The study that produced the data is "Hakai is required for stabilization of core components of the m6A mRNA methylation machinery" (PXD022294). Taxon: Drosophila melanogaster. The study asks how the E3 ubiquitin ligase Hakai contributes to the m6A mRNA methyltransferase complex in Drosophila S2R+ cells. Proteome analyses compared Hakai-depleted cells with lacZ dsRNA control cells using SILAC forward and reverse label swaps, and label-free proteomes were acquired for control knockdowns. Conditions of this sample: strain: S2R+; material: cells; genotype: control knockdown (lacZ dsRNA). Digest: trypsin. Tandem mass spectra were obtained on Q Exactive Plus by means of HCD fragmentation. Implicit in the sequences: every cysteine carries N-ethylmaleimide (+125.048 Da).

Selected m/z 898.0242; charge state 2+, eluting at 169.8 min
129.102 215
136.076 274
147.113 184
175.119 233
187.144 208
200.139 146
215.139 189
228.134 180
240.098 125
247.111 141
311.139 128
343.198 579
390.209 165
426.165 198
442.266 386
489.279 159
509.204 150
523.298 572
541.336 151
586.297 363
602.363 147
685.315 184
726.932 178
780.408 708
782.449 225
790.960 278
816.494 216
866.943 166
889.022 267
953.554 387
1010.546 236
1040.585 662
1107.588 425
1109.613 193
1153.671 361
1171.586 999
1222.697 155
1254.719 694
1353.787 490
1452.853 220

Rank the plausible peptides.
TLQVVTLSHTLLVNTR
Match confidence: 0.99
Alternative assignments: none close

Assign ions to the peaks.
mz,ion
175.119,y(1)
187.144,a(2)
200.139,int(QV-CO)
215.139,b(2)
228.134,int(QV)
343.198,b(3)
390.209,y(3)
442.266,b(4)
489.279,y(4)
541.336,b(5)
602.363,y(5)
726.932,y(13)++
782.449,y(14)-NH3++
790.960,y(14)++
816.494,y(7)
889.022,prec-H2O++
953.554,y(8)
1040.585,y(9)
1153.671,y(10)
1254.719,y(11)
1353.787,y(12)
1452.853,y(13)

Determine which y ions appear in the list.
y1, y3, y4, y5, y7, y8, y9, y10, y11, y12, y13 and y14.

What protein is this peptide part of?
Transcriptional regulator ATRX homolog (XNP, Q9GQN5), residues 496 to 511.

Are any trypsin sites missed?
There are none.